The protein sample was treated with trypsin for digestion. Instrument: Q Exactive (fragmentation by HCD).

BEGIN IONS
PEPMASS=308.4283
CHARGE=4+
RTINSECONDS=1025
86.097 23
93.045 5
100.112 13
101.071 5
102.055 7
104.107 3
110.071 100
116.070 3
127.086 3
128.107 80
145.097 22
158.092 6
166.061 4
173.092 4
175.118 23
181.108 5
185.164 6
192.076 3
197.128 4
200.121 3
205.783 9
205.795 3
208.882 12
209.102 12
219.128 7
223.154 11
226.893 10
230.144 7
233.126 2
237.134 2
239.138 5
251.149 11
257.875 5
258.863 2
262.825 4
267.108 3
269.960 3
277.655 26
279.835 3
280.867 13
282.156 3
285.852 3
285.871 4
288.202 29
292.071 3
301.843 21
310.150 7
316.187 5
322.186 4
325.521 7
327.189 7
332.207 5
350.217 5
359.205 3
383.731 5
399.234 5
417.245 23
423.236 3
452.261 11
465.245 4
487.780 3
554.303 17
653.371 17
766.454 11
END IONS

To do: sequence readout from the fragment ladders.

The precursor m/z of 308.4283 at charge 4+ translates to a neutral mass of 1229.684 Da.

y series (read from the C-terminus; start 19.018, water plus a proton):
y1 175.118: +156.100 = R
y2 288.202: +113.084 = L/I
y3 417.245: +129.043 = E
y4 554.303: +137.058 = H
y5 653.371: +99.068 = V
y6 766.454: +113.083 = L/I
Last y ion to whole peptide (MH+): 464.24 = a gap, not read here

That gives {464.24}LVHELR; these steps do not settle the rest. L stands for leucine or isoleucine, which have the same mass.

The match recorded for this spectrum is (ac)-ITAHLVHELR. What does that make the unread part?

- (ac)-ITAH: calculated 464.238, observed 464.24
The whole peptide comes to 1229.688 Da, against 1229.684 measured.

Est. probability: 85%
Explained peaks:
- 175.118: y1
- 288.202: y2
- 417.245: y3
- 554.303: y4
- 277.655: y4++
- 653.371: y5
- 327.189: y5++
- 766.454: y6
- 383.731: y6++
- 452.261: y7++
- 301.843: y7+++
- 487.780: y8++
- 325.521: y8+++
- 359.205: y9+++
- 465.245: b4
- 233.126: b4++
- 158.092: y1-NH3
- 399.234: y3-H2O
- 200.121: y3-H2O++
- 239.138: b2-H2O
- 128.107: a1
- 145.097: internal TA-CO
- 173.092: internal TA
- 181.108: internal AH-CO
- 209.102: internal AH
- 223.154: internal HL-CO
- 237.134: internal VH
- 251.149: internal HL
- 267.108: internal HE
- 310.150: internal TAH
- 322.186: internal AHL
- 350.217: internal HLV
- 423.236: internal TAHL
- 86.097: imm L/I
- 102.055: imm E
- 110.071: imm H